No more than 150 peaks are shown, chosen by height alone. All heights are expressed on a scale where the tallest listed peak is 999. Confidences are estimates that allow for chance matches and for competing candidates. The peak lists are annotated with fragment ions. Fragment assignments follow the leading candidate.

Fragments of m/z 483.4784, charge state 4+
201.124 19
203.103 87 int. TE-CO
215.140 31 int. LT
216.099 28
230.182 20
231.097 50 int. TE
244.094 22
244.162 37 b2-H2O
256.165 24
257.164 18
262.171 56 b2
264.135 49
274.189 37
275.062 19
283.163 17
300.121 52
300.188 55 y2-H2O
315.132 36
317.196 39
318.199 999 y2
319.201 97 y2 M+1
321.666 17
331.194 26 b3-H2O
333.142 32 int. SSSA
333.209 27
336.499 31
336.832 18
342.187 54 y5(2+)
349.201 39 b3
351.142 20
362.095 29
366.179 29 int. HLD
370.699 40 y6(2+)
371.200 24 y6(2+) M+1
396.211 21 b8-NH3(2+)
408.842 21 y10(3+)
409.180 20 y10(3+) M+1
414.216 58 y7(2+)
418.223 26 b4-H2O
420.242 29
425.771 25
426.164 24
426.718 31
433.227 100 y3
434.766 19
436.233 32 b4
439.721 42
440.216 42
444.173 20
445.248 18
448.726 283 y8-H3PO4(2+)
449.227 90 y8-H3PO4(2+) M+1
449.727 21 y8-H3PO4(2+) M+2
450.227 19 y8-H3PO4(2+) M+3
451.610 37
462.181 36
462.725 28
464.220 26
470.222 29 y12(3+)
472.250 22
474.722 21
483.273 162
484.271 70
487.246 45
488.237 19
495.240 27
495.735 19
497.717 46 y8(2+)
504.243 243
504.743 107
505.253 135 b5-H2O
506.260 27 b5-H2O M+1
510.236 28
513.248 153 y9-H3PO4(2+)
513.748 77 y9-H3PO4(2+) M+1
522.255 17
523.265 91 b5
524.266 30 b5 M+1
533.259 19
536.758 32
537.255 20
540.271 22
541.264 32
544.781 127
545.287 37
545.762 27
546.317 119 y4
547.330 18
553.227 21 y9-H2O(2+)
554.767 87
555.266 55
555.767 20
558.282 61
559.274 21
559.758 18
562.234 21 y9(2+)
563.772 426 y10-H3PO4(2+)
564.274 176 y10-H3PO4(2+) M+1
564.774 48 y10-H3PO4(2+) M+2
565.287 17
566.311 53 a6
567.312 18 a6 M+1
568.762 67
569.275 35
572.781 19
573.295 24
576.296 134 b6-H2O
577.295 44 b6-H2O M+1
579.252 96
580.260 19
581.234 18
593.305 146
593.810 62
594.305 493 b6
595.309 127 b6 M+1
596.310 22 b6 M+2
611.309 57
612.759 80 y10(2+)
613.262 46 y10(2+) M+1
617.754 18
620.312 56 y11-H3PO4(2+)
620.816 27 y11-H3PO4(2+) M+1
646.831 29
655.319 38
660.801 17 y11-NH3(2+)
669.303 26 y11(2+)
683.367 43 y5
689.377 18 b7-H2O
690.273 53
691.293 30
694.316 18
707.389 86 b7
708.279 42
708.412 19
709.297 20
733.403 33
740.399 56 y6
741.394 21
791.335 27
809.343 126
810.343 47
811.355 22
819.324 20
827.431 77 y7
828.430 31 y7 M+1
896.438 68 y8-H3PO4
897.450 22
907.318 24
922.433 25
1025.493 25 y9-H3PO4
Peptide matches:
  K[Label:2H(4)]ESSSALTES[Phospho]SGHLDHR[Label:13C(6)] (prob. 98%)
Molecular formula: C68[13C]6H118[2H]4N25O33P | Precursor error: +0.9 ppm | Bond coverage: 14 of 16 | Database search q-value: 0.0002 | From protein: Microtubule-actin cross-linking factor 1, isoforms 6/7 (MACF1, O94854) | Residues whose order the peaks leave open: K1-E2, H16-R17

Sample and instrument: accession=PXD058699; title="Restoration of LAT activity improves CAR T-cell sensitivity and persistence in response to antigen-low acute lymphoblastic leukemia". This sample is of Homo sapiens origin. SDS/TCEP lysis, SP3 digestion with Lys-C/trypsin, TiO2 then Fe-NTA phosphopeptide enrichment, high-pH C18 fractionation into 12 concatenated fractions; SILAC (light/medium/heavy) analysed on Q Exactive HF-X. Experimental condition: strain: Jurkat (CD22BBz CAR clone) co-incubated with NALM6; material: cells; time: 15 min co-incubation; extract: phosphopeptides (TiO2 and Fe-NTA enrichment); fraction: high pH fraction 11. Proteolysis: trypsin. Fragment spectra were generated by HCD and measured on Q Exactive HF-X.